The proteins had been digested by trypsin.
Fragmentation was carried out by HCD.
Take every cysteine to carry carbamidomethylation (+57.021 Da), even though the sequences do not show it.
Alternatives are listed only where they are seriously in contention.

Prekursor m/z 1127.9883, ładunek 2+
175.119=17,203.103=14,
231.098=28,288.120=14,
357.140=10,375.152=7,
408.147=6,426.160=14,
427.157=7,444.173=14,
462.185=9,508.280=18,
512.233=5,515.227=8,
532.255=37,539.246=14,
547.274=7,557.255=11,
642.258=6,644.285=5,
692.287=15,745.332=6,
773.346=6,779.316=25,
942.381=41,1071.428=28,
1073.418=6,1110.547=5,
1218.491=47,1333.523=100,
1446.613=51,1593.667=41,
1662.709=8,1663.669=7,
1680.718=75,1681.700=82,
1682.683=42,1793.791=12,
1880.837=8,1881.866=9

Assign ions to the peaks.
- 175.119: y1
- 203.103: a2
- 231.098: b2
- 288.120: b3
- 357.140: b4-H2O
- 375.152: b4
- 444.173: b5-H2O
- 462.185: b5
- 515.227: y4-NH3
- 532.255: y4
- 557.255: b6-H2O
- 644.285: b7-H2O
- 692.287: y5
- 779.316: y6
- 942.381: y7
- 1071.428: y8
- 1218.491: y9
- 1333.523: y10
- 1446.613: y11
- 1593.667: y12
- 1662.709: y13-H2O
- 1663.669: y13-NH3
- 1680.718: y13
- 1793.791: y14
- 1880.837: y15

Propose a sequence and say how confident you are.
1) TEGSSISFIDFEYSCPMER - 0.99

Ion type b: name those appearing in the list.
b2, b3, b4 and b5.

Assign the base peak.
It is y10 at m/z 1333.523: the last 10 residues (DFEYSCPMER), charge 1+.

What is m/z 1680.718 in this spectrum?
Peak at m/z 1680.718, assigned y13: the last 13 residues (SFIDFEYSCPMER), charge 1+.